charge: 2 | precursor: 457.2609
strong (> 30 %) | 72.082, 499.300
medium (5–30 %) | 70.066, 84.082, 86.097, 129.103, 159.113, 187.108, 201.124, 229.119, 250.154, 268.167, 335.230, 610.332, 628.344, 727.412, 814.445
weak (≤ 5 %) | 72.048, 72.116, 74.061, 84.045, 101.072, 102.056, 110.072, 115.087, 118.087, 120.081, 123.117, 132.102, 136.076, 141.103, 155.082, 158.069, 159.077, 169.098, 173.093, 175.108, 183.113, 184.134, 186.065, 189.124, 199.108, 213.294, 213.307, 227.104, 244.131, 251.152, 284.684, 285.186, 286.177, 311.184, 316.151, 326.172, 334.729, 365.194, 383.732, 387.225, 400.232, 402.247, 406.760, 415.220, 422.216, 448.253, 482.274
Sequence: TLAGREPGI - 75% or RTLQEPVA - 5%
More than one peptide fits the precursor and some of the fragments.
Neutral mass: 912.507 Da
Annotation (best match): 499.300 (b5) | 268.167 (b3-H2O) | 628.344 (b6) | 250.154 (b5++) | 86.097 (Imm-L/I) | 70.066 (Imm-P) | 610.332 (b6-H2O) | 102.056 (Imm-E) | 74.061 (a1) | 84.045 (Imm-E-H2O) | 482.274 (b5-NH3) | 132.102 (y1) | 286.177 (b3) | 189.124 (y2) | 448.253 (precursor-H2O++) | 415.220 (y4)

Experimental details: Species of origin: Homo sapiens. The sample: strain: HAP1; material: cultured cells; extract: HLA class I immunopeptides (W6/32 immunoprecipitation). The workflow contained no protease digestion step. Acquired on Q Exactive HF with HCD.